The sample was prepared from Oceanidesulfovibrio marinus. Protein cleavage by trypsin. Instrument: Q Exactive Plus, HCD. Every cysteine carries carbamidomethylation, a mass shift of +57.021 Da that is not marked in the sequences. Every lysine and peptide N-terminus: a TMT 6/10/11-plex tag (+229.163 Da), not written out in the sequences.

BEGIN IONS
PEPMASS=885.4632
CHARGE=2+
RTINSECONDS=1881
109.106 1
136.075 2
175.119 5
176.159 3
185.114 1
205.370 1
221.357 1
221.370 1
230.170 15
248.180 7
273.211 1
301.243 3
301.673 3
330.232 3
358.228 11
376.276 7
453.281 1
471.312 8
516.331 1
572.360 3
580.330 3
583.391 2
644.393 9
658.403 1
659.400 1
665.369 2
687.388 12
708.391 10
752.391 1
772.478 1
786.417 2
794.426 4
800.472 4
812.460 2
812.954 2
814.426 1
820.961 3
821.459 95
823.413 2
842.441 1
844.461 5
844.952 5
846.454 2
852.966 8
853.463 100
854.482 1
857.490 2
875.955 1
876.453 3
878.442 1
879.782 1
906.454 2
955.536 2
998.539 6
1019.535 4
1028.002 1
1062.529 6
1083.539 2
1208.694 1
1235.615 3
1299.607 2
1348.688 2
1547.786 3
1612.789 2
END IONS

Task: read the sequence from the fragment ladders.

The precursor m/z of 885.4632 at charge 2+ translates to a neutral mass of 1768.912 Da.

y series from the C-terminal end, starting value H2O + H+ (19.018):
y1 376.276: +357.258 = K(+229.16)
y3 580.330: +204.054 = a mass that would fit G + M(+15.99)
y ion 708.391: +128.061 = a mass that would fit Q, or A + G
y ion 823.413: +115.022 = D
y ion 1083.539: +260.126 = a mass that would fit L/I + M(+15.99), or P + Y
y ion 1299.607: +216.068 = a mass that would fit D + T, or E + S
Subtract the last y ion from the whole peptide (MH+): 470.31 = a mass that would fit L/I + Q, after taking off the terminal +229.16

b-ion ladder, read starting at the N-terminus, from a single proton (1.007):
b1 358.228: +357.221 = Q with the terminal +229.16
b2 471.312: +113.084 = L/I
b3 572.360: +101.048 = T
b4 687.388: +115.028 = D
b5 800.472: +113.084 = L/I
b7 1062.529: +262.057 = a mass that would fit D + M(+15.99)

Joining the ladders at b 800.472 and y 823.413: 147.04 = M(+15.99)

So far the sequence reads QLTDLM[Oxidation]D[128.061 Da][204.054 Da]K, with masses in place of the unread parts. Read L as L or I.

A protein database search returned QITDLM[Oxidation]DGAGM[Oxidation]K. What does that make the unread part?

GA accounts for the 128.061 gap (calc. 128.059).
GM[Oxidation] accounts for the 204.054 gap (calc. 204.057).
Whole peptide: calculated 1768.911 Da, measured 1768.912.

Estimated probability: 99%
Annotated peaks: 230.170 = whole tag, 330.232 = a1, 358.228 = b1, 376.276 = y1, 471.312 = b2, 516.331 = y3-CH4SO, 572.360 = b3, 580.330 = y3, 644.393 = y5-CH4SO, 687.388 = b4, 708.391 = y5, 772.478 = a5, 800.472 = b5, 823.413 = y6, 853.463 = p-CH4SO²⁺, 876.453 = p-H2O²⁺, 906.454 = y7-CH4SO, 998.539 = b7-CH4SO, 1019.535 = y8-CH4SO, 1062.529 = b7, 1083.539 = y8, 1235.615 = y10-CH4SO, 1299.607 = y10, 1348.688 = y11-CH4SO